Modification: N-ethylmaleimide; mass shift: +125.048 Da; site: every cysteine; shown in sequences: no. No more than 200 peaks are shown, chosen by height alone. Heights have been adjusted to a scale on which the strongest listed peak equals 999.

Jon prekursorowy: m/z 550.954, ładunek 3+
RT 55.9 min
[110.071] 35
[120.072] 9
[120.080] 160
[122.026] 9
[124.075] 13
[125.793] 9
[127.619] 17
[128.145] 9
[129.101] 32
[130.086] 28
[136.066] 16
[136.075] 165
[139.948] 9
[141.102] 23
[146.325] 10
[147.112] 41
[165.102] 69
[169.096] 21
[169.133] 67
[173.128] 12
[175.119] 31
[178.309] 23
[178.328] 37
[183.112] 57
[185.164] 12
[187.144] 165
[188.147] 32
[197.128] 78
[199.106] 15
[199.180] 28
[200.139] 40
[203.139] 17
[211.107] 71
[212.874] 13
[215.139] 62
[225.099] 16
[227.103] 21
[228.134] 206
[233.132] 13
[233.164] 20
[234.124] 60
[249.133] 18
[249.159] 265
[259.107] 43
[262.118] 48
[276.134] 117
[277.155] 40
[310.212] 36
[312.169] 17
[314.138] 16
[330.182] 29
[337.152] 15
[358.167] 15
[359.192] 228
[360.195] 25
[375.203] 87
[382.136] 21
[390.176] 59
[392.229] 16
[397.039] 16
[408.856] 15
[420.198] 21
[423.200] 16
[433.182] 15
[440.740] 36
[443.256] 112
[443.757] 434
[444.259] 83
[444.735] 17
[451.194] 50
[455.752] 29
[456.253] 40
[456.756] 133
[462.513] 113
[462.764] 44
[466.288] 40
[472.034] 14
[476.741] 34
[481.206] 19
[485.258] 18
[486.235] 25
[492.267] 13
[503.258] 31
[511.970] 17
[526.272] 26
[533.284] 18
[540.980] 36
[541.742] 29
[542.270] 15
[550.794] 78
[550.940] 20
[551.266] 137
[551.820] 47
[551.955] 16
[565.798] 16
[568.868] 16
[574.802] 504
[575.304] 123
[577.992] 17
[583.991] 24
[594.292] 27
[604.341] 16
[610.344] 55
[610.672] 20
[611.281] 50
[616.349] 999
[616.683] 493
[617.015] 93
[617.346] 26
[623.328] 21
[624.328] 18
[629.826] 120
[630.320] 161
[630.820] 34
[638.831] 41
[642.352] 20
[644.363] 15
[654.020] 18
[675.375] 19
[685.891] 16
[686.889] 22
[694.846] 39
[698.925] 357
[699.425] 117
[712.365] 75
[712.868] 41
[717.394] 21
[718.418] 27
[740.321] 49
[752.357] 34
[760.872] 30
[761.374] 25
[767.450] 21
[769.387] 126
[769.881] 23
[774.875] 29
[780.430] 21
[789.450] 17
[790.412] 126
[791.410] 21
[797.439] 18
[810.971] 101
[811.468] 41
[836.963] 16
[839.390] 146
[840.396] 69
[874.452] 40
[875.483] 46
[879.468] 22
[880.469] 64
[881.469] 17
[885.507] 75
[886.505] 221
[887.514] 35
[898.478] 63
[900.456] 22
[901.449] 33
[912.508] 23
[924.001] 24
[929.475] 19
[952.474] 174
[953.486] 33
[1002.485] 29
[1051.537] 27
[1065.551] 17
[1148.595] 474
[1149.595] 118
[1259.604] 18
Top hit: INFQPVIVEHDPDK
Chance of being right: 0.99
Modified residues: none
Theoretical neutral mass: 1649.8413 Da
Share of listed intensity explained: 33%
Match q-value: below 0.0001
Source protein: BY PROTMAP: gi|342321613|gb|EGU13546.1| Cys/Met metabolism pyridoxal-phosphate-dependent enzyme [Rhodotorula glutinis ATCC 204091] (FGENESH: predicted gene_8.111, A0A0K3CIT8)
Taxon: Rhodotorula toruloides
Observed mass: 1649.840 Da
Order not shown by the fragments: H10-D11, P12-D13
Fragment ions:
mz,ion
110.071,imm. H
120.080,imm. F
129.101,y1-H2O
130.086,y1-NH3
147.112,y1
200.139,a2
211.107,b2-NH3
228.134,b2
310.212,internal PVI
359.192,y3
360.195,y3 13C
375.203,b3
382.136,internal EHD
390.176,internal NFQ
420.198,y7²⁺
476.741,y8²⁺
481.206,internal VEHD
486.235,b4-NH3
503.258,b4
526.272,y9²⁺
565.798,y10-H2O²⁺
574.802,y10²⁺
575.304,y10²⁺ 13C
611.281,y5
629.826,y11-H2O²⁺
630.320,y11-NH3²⁺
630.820,y11-NH3²⁺ 13C
638.831,y11²⁺
712.365,y12²⁺
712.868,y12²⁺ 13C
740.321,y6
760.872,y13-NH3²⁺
761.374,y13-NH3²⁺ 13C
769.387,y13²⁺
839.390,y7
840.396,y7 13C
952.474,y8
1051.537,y9
1148.595,y10
1149.595,y10 13C

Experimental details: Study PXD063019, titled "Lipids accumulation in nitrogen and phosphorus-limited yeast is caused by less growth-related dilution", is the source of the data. Species listed for the study: Yarrowia lipolytica and Rhodotorula toruloides. Experimental condition: strain: IFO0880; material: cells; method: label-free data-dependent acquisition, Orbitrap Fusion Lumos. Proteins were digested with trypsin. The data were collected using HCD fragmentation.